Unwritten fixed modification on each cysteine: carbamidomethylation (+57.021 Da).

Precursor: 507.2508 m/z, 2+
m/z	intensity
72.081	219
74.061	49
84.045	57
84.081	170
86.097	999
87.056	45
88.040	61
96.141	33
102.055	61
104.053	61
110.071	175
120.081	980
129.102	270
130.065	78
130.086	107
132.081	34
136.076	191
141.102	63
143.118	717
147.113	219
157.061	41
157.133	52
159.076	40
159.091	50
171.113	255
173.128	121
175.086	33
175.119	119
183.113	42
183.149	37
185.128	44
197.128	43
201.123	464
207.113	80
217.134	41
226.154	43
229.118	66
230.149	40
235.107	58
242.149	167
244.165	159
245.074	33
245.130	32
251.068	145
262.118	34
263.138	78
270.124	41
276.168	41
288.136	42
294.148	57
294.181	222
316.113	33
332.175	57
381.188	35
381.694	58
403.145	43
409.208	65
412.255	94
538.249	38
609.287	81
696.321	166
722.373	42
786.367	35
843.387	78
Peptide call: GLFSAEDFK
Posterior probability: 0.99
Molecular formula: C47H68N10O15
Precursor mass error: +0.5 ppm
Cleavages seen: 7 of 8
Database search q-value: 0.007
Precursor neutral mass: 1012.487 Da
Residues the ladder does not order: G1-L2
Marked peaks:
72.081	219	unknown
74.061	49	unknown
84.045	57	immonium E-H2O
84.081	170	immonium K-NH3
86.097	999	immonium L/I
87.056	45	unknown
88.040	61	immonium D
96.141	33	unknown
102.055	61	immonium E
104.053	61	unknown
110.071	175	unknown
120.081	980	immonium F
129.102	270	y1-H2O
130.065	78	unknown
130.086	107	y1-NH3
132.081	34	unknown
136.076	191	unknown
141.102	63	unknown
143.118	717	a2
147.113	219	y1
157.061	41	unknown
157.133	52	unknown
159.076	40	internal-SA
159.091	50	unknown
171.113	255	b2
173.128	121	unknown
175.086	33	unknown
175.119	119	unknown
183.113	42	unknown
183.149	37	unknown
185.128	44	unknown
197.128	43	unknown
201.123	464	unknown
207.113	80	internal-FS-CO
217.134	41	unknown
226.154	43	unknown
229.118	66	unknown
230.149	40	unknown
235.107	58	internal-FS
242.149	167	unknown
244.165	159	unknown
245.074	33	internal-ED
245.130	32	unknown
251.068	145	unknown
262.118	34	unknown
263.138	78	unknown
270.124	41	unknown
276.168	41	y2-H2O
288.136	42	unknown
294.148	57	unknown
294.181	222	y2
316.113	33	internal-AED
332.175	57	unknown
381.188	35	unknown
381.694	58	unknown
403.145	43	internal-SAED
409.208	65	y3
412.255	94	unknown
538.249	38	y4
609.287	81	y5
696.321	166	y6
722.373	42	unknown
786.367	35	unknown
843.387	78	y7

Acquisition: Tissue lysed in urea buffer with protease inhibitors, 10 kDa ultrafiltration, TCEP reduction, iodoacetamide alkylation, acetone precipitation, trypsin digestion, C18 desalting; Easy-nanoLC 1200 with Q Exactive Plus, positive mode, HCD data-dependent acquisition. Sample conditions: organism: Heteractis magnifica; material: tentacle tissue. Cleavage enzyme: trypsin. Fragmentation by HCD.